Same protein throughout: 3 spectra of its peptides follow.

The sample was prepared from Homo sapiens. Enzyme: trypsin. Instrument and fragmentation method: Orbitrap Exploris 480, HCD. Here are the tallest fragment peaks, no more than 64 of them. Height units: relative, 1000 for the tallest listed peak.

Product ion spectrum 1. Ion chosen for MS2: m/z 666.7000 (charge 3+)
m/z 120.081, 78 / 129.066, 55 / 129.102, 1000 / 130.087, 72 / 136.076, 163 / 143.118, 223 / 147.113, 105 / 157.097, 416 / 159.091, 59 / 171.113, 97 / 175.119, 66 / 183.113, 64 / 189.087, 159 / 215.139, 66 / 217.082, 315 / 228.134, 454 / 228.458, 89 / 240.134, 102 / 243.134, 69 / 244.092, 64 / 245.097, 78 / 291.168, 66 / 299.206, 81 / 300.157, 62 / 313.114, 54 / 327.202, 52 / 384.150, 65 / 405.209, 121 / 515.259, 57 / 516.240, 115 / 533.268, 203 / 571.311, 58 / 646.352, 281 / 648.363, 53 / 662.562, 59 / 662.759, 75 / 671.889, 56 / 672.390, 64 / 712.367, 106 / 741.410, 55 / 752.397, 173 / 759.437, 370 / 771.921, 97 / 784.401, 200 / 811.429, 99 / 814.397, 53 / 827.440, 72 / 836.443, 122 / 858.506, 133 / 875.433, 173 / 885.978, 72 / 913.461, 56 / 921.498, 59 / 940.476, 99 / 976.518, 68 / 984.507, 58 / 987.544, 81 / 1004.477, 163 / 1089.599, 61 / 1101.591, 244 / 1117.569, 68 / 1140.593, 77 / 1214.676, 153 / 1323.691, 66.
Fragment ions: y1 = 147.11, y3 = 291.17, y4 = 405.21, y5 = 533.27, y6 = 646.35, y7 = 759.44, y8 = 858.51, y9 = 987.54, y10 = 1101.59, y11 = 1214.68, y12²⁺ = 671.89, y14²⁺ = 771.92, y15²⁺ = 836.44, y16²⁺ = 885.98, y17²⁺ = 921.50, b2 = 157.10, b3 = 228.13, b4 = 327.20, b11 = 1140.59, y1-NH3 = 130.09, y5-H2O = 515.26, y5-NH3 = 516.24, y15-H2O²⁺ = 827.44, a2 = 129.10, a4 = 299.21, internal-VA-CO = 143.12, internal-VA = 171.11, internal-NE = 244.09, internal-AVE = 300.16, y12²⁺+i = 672.39
Top hit: GVAVEAEKINEVLIQNGSK
Chance of being right: 0.99

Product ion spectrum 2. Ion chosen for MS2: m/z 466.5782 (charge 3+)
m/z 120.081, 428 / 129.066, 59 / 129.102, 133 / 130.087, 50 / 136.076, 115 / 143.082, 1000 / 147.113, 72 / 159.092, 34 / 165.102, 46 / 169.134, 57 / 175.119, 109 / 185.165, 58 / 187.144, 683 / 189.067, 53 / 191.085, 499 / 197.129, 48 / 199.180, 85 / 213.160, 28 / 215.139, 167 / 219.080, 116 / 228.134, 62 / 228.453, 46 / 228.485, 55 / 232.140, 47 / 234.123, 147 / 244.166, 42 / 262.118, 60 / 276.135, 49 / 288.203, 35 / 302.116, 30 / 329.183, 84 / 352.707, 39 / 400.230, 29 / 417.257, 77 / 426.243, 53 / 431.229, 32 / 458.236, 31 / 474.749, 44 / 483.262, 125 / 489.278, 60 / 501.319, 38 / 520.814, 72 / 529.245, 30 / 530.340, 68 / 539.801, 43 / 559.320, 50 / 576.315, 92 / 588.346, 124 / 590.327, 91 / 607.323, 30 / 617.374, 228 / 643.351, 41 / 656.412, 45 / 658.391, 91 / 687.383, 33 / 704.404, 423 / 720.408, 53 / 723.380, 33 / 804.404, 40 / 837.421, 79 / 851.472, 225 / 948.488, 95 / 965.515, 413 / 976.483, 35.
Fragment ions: y1 = 147.11, y3 = 417.26, y4 = 530.34, y5 = 617.37, y6 = 704.40, y6²⁺ = 352.71, y7 = 851.47, y7²⁺ = 426.24, y8 = 965.52, y8²⁺ = 483.26, y9²⁺ = 539.80, y10²⁺ = 590.33, b2 = 219.08, y1-H2O = 129.10, y1-NH3 = 130.09, y3-NH3 = 400.23, y6-NH3 = 687.38, y8-NH3 = 948.49, y8-NH3²⁺ = 474.75, b3-H2O = 302.12, b5-H2O = 529.25, a2 = 191.09, internal-TI-CO = 187.14, internal-TI-H2O = 197.13, internal-TI = 215.14, internal-IN = 228.13, internal-NF-CO = 234.12, internal-NF = 262.12, internal-TIN = 329.18, imm. F = 120.08
Top hit: SMTINFSSLNRK
Chance of being right: 0.99

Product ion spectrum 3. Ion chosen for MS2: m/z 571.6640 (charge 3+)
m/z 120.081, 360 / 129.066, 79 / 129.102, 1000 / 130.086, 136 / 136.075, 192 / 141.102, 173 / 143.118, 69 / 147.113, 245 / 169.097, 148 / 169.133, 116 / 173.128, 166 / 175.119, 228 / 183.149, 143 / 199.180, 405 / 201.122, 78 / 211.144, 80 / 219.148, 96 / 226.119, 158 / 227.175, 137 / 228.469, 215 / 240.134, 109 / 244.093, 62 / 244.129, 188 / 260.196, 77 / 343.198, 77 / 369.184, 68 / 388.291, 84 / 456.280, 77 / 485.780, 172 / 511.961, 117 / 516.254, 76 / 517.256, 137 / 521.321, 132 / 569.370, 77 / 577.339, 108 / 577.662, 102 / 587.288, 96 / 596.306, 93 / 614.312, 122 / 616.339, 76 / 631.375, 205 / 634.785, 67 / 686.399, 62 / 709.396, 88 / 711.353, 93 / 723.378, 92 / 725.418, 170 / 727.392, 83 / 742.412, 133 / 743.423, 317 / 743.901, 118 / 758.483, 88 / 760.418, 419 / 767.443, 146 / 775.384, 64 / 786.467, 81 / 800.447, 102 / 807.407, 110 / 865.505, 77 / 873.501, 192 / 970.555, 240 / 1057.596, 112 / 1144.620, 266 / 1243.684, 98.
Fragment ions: y1 = 147.11, y2 = 260.20, y3 = 388.29, y5 = 631.38, y6 = 760.42, y7 = 873.50, y8 = 970.56, y8²⁺ = 485.78, y10 = 1144.62, y11 = 1243.68, y12²⁺ = 686.40, y13²⁺ = 743.90, y14²⁺ = 800.45, b2 = 227.18, b7 = 743.42, b13²⁺ = 727.39, y1-H2O = 129.10, y1-NH3 = 130.09, y6-H2O = 742.41, b7-H2O = 725.42, a2 = 199.18, internal-DKV = 343.20, internal-LDKV = 456.28
Top hit: ILDKVSSPLENEKLK
Chance of being right: 0.99

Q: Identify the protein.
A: DNA polymerase theta (POLQ, O75417).